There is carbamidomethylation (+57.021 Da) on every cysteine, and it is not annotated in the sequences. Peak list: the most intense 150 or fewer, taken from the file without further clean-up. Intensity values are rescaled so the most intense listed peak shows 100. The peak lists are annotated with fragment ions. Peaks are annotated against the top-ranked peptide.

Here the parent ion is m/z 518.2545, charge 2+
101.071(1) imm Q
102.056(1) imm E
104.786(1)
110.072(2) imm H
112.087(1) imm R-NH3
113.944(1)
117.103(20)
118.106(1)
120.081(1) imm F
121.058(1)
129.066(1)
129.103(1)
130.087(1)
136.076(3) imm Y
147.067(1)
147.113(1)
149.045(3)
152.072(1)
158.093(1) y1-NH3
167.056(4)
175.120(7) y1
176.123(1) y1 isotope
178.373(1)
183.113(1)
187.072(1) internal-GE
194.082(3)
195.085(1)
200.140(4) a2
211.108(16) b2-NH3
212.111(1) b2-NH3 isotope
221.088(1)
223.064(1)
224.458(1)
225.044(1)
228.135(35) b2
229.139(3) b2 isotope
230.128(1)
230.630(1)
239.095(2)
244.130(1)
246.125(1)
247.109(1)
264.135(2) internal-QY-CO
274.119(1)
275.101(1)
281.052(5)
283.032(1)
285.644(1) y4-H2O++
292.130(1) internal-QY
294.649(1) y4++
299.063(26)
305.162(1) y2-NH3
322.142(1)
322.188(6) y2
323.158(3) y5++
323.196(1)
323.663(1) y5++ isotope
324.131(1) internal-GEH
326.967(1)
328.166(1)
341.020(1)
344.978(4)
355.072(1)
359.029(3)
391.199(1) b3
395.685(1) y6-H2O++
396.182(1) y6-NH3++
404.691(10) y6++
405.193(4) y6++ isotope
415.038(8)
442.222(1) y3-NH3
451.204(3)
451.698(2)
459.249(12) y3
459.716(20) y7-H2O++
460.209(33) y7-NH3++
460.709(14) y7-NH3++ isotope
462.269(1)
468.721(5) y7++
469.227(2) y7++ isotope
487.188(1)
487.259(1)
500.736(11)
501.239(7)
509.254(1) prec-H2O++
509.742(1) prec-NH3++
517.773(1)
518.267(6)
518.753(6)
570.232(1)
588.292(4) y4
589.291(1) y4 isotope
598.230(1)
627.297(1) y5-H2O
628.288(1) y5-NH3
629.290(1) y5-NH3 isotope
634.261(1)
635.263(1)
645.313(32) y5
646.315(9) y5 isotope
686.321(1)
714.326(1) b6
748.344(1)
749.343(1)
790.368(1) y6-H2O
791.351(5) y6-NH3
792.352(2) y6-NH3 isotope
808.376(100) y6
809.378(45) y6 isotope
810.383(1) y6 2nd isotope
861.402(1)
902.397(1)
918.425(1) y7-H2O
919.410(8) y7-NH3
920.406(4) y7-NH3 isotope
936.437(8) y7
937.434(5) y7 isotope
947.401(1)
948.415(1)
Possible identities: {"VQYGEHFR": "99%"}
PTMs: none; Chemical formula: C47H66N14O13; Backbone bonds with an ion: 7 of 7; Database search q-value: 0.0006; Protein match: Protein FAM209A (FAM209A, Q5JX71); Residues the ladder does not order: none

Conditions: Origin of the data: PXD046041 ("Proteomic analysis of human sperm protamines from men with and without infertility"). The material is from Homo sapiens. Sample details: material: sperm; extract: acid-extracted protamines, gel bands of protamine 1 and 2. Cleavage enzyme: trypsin. Analysis was carried out on Orbitrap Fusion Lumos.